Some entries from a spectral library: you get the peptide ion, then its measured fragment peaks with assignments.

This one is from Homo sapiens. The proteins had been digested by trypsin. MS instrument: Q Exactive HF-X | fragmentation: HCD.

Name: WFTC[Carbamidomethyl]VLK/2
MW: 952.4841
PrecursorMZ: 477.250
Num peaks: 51
120.081 69 imm(F)
129.102 19 y1-H2O
130.065 23
130.086 12 y1-NH3
132.081 30
133.043 5 imm(C(cam))
136.076 5
147.113 25 y1
152.473 4
159.091 84 imm(W)
160.075 5
170.044 7
170.060 100
171.005 4
177.102 14
187.086 6
187.330 4
232.111 9
234.128 21
244.110 6
260.198 18 y2
261.139 7
262.085 8 internal TC[Carbamidomethyl]
270.143 11
273.054 9
289.133 32
298.188 4
302.422 11
306.160 21 a2
317.127 12
325.139 4
330.076 8
344.676 4
359.263 7 y3
361.154 18 internal TC[Carbamidomethyl]V
391.140 10
409.154 10 internal FTC[Carbamidomethyl]
417.212 10
454.735 6
459.732 8
468.734 29 prec-NH3++
508.223 10 internal FTC[Carbamidomethyl]V
519.296 16 y4
552.647 5
578.210 5
586.269 6
616.432 4
620.344 43 y5
622.698 4
749.398 6 y6-H2O
767.409 65 y6
ID confidence: 99%

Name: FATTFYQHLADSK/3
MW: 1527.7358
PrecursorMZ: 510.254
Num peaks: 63
103.054 2
110.071 4 imm(H)
120.071 2
120.081 100 imm(F)
120.089 2
120.091 2
120.096 2
122.806 2
129.102 10 y1-H2O
130.086 7 y1-NH3
136.076 7 imm(Y)
139.085 2
145.098 3 internal AT-CO
147.113 6 y1
149.166 2
155.082 2 internal AT-H2O
157.097 4
173.091 2 internal AT
175.107 5 internal TT-CO
185.092 7 internal TT-H2O
191.118 32 a2
203.102 3 internal TT
213.882 2
213.902 3
216.134 5 y2-H2O
219.113 15 b2
221.129 5 internal TF-CO
228.133 2
234.145 30 y2
240.103 2
244.165 3
249.123 2 internal TF
251.150 3 internal HL
256.128 2
283.143 4
302.408 3
307.763 2
314.146 2
332.160 5
349.170 2 y3
408.939 2
420.206 6 y4
429.187 2 internal YQH
437.215 5 internal HLAD
439.044 2
463.806 5
481.239 4 y8++
481.812 2
495.890 2
533.292 7 y5
554.776 8 y9++
586.274 3
605.295 6 y10++
670.355 10 y6
728.333 4
760.338 2
781.393 3 y7-NH3
798.408 5 y7
875.396 3
961.482 11 y8
1077.489 3
1108.538 5 y9
1209.592 3 y10
ID confidence: 99%

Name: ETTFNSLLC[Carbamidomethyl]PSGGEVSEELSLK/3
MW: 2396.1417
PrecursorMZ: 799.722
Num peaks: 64
116.017 6
120.081 22 imm(F)
129.102 8 y1-H2O
130.086 7 y1-NH3
131.118 12
133.043 76 imm(C(cam))
147.113 18 y1
157.097 14 internal PS-CO
167.082 9 internal PS-H2O
173.129 7 internal SL-CO
185.092 28 internal PS
187.071 7 internal GE
201.124 8 internal SL
202.082 7 internal NS
213.087 7 b2-H2O
224.103 10
260.196 8 y2
274.122 9 internal LC[Carbamidomethyl]
296.125 6
299.135 8 internal PSGG
302.412 10
314.135 12 b3-H2O
315.167 9 internal NSL
345.121 10 internal C[Carbamidomethyl]PS
347.229 26 y3
428.178 29 internal PSGGE
428.250 6 internal NSLL
460.313 16 y4
461.202 10 b4-H2O
527.252 16
528.240 8
563.287 9
575.241 10 b5-H2O
588.198 10
589.355 15 y5
644.266 13
645.262 7
657.335 10 y13-H2O++
662.279 16 b6-H2O
666.338 100 y13++
680.290 8 b6
718.403 16 y6
737.352 15 y14-H2O++
746.353 44 y14++
757.356 15
758.344 13
775.362 17 b7-H2O
776.351 12 b7-NH3
793.368 15 b7
805.430 76 y7
870.431 6
871.421 11
872.377 8
888.441 13 b8-H2O
904.500 44 y8
906.463 7 b8
1033.544 13 y9
1049.465 6 b9-NH3
1090.565 21 y10
1147.585 49 y11
1234.617 35 y12
1244.600 7
1313.664 13 y13-H2O
1331.669 76 y13
ID confidence: 99%

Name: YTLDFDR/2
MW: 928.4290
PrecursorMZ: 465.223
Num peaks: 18
136.076 100 imm(Y)
150.213 7
150.228 6
168.827 7
175.119 27 y1
192.102 43
202.086 7
237.123 45 a2
247.107 9 b2-H2O
265.116 19 b2
302.428 28
366.835 8
437.215 44 y3
473.916 7
516.932 7
552.240 31 y4
665.327 64 y5
766.374 36 y6
ID confidence: 99%